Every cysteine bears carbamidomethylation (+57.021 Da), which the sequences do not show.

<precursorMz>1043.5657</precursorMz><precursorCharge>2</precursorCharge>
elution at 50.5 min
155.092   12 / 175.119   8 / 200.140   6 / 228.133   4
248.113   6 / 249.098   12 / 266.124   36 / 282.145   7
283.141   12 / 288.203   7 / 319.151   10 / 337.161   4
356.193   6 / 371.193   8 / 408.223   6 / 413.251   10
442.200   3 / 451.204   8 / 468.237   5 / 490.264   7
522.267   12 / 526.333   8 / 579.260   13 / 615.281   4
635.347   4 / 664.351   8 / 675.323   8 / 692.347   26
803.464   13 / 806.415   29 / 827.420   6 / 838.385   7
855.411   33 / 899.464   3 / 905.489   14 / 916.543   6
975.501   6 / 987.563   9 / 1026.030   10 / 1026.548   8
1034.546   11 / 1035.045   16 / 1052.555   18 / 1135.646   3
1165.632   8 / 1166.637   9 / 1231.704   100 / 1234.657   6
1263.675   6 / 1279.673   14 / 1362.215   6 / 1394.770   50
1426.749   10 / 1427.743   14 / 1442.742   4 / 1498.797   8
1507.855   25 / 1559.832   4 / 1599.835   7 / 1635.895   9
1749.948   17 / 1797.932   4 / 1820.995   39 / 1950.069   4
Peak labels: [(1231.704, "y11"), (1394.770, "y12"), (1820.995, "y16"), (266.124, "b2"), (855.411, "b7"), (692.347, "b6"), (1507.855, "y13"), (1749.948, "y15"), (1035.045, "precursor-NH3++"), (803.464, "y7"), (579.260, "b5"), (249.098, "b2-NH3"), (1034.546, "precursor-H2O++"), (319.151, "b3-H2O"), (1635.895, "y14"), (451.204, "b4"), (664.351, "a6"), (675.323, "b6-NH3"), (175.119, "y1"), (838.385, "b7-NH3"), (490.264, "y4"), (356.193, "int. NQL"), (827.420, "a7"), (248.113, "b2-H2O"), (916.543, "y8"), (337.161, "b3")]
Likeliest peptide: HQANQLYPFAISLIESVR - high, 90%
Chemical formula: C95H148N26O27
Theoretical neutral mass: 2085.1007 Da
Intensity explained: 61%
Bonds covered: 10 of 17
Observed mass: 2085.117 Da
Residues whose order the peaks leave open: H1-Q2, P8-A10, S12-I14, E15-V17

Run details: The sample analysed here came from Homo sapiens. Sample conditions: run type: fraction series; strain: Hep3B; material: cells; health: hepatocellular carcinoma; method: Q Exactive, data-dependent LC-MS/MS; fraction: fraction 19. Ion dissociation was performed by HCD.